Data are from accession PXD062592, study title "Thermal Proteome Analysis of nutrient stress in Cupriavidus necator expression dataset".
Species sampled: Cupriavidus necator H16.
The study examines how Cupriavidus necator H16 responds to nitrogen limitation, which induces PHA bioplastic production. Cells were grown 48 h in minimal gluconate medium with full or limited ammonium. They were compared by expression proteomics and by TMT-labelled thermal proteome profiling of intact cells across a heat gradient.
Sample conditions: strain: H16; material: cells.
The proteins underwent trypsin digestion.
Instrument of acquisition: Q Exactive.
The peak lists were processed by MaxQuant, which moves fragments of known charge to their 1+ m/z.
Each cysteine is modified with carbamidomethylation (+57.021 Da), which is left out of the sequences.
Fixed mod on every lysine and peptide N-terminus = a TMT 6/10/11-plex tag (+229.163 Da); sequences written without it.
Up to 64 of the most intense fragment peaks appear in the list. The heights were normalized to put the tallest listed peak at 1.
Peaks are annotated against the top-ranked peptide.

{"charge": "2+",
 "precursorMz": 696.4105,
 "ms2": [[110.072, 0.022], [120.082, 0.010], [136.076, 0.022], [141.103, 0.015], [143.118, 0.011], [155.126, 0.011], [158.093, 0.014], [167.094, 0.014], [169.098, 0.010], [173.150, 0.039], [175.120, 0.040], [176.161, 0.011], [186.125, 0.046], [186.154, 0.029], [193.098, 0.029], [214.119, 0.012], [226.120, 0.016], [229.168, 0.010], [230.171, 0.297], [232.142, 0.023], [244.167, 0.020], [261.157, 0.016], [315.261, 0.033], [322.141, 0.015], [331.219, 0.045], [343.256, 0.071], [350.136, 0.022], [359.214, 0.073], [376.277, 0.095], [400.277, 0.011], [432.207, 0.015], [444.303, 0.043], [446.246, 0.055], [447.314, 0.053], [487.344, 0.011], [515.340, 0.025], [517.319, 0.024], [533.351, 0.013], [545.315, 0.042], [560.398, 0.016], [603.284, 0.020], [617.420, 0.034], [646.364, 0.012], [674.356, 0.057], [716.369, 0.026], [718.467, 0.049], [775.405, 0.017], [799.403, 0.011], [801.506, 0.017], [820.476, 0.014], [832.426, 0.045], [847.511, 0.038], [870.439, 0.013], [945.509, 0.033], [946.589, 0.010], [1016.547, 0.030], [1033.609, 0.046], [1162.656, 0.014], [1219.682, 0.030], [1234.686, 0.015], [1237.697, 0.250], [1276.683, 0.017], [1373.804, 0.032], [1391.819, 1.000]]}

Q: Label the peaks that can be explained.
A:
1391.819 prec
230.171 cleaved tag
376.277 y1
359.214 b1
674.356 b4
446.246 b2
447.314 y2
718.467 y5
1033.609 y8
832.426 b6
331.219 a1
545.315 b3
847.511 y6
617.420 y4
945.509 b7
1016.547 b8
517.319 a3
775.405 b5
560.398 y3
646.364 a4

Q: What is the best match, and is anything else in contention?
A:
1) Q[Deamidated]SVETGLAK - 99%